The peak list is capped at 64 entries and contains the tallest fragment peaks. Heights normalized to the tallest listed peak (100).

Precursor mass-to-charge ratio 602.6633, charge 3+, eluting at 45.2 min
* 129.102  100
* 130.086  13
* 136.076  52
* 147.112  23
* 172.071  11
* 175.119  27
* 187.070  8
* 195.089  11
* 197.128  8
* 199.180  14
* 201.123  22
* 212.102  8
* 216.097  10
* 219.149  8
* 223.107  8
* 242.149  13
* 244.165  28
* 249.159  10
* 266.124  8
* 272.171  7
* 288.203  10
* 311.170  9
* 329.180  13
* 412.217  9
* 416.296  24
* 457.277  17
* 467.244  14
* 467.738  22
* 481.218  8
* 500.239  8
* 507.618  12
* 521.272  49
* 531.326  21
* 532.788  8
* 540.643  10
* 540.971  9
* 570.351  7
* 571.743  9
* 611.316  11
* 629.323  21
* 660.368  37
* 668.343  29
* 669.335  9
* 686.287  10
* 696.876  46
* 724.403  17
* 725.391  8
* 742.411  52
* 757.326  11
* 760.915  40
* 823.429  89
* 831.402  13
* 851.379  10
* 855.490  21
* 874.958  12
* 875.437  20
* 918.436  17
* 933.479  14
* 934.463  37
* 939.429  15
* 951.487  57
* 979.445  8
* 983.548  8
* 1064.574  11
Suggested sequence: ADVKGGTLIQYEDKLR (confidence 99%)
Modified residues: none
Elemental formula: C79H132N22O26
Mass error: -0.1 ppm
Share of listed intensity explained: 56%
Backbone bonds with an ion: 12 of 15
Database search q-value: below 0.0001
Measured neutral mass: 1804.968 Da
Stretches of unproven order: A1-D2, G5-T7
Assignments: imm(Y) = 136.076 | y_1 = 175.119 | b_2 = 187.070 | internal-GGT = 216.097 | internal-IQ = 242.149 | y_2 = 288.203 | internal-GGTL = 329.180 | y_6^2+ = 412.217 | y_3 = 416.296 | y_7-H2O^2+ = 467.244 | y_7-NH3^2+ = 467.738 | y_13^3+ = 507.618 | y_4 = 531.326 | y_8^2+ = 532.788 | y_14^3+ = 540.643 | b_7-H2O = 611.316 | b_7 = 629.323 | y_5 = 660.368 | y_12^2+ = 696.876 | b_8-H2O = 724.403 | b_8 = 742.411 | y_13^2+ = 760.915 | y_6 = 823.429 | b_9 = 855.490 | y_7-H2O = 933.479 | y_7-NH3 = 934.463 | y_7 = 951.487 | b_10 = 983.548 | y_8 = 1064.574

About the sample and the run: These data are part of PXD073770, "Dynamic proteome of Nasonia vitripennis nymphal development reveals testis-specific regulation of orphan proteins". Sample from Nasonia vitripennis. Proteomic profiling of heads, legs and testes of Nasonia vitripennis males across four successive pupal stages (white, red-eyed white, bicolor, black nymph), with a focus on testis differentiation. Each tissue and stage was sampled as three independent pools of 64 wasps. Peptides were generated by digestion with trypsin. Spectra were acquired on Q Exactive HF.